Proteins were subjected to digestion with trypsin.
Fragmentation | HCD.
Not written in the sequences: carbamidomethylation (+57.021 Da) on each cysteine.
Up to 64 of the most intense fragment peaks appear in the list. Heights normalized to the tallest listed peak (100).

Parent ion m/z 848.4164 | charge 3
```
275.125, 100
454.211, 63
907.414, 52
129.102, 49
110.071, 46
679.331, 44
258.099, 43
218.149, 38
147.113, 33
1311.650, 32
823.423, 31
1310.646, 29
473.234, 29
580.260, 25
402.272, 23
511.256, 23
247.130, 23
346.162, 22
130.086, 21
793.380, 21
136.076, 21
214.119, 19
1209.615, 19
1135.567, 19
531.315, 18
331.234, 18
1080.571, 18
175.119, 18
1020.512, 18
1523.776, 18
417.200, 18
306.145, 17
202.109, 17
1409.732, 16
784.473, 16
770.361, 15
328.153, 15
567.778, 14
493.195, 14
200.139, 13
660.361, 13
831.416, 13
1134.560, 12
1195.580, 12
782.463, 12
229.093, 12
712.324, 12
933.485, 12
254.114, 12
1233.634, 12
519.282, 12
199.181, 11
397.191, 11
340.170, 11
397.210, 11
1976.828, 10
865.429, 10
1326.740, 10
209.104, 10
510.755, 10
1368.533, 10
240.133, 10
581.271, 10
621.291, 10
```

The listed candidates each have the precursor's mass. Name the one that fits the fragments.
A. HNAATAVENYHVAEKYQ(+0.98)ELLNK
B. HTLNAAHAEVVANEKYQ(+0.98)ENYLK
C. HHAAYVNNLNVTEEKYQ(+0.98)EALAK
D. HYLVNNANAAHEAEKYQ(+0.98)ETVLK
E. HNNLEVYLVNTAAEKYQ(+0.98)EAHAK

HHAAYVNNLNVTEEKYQ(+0.98)EALAK, listed as C.

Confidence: fairly confident
Assigned peaks: b(2) 275.125, b(8)^2+ 454.211, b(8) 907.414, y(1)-18 129.102, Imm-H 110.071, b(6) 679.331, y(2) 218.149, y(1) 147.113, y(11) 13C 1311.650, y(7) 823.423, y(11) 1310.646, b(5) 580.260, y(4) 402.272, a(2) 247.130, b(3) 346.162, y(1)-17 130.086, b(7) 793.380, Imm-Y 136.076, internal VN 214.119, y(10) 1209.615, y(5) 531.315, y(3) 331.234, y(9) 1080.571, b(9) 1020.512, y(13) 1523.776, b(4) 417.200, internal AAY 306.145, y(12) 1409.732, b(3)-18 328.153, b(10)^2+ 567.778, internal YQ(+0.98)EA 493.195, y(2)-18 200.139, y(6) 660.361, b(10) 1134.560, internal NN 229.093, b(11) 1233.634, b(7)^2+ 397.191, b(6)^2+ 340.170, b(4)^2+ 209.104, b(9)^2+ 510.755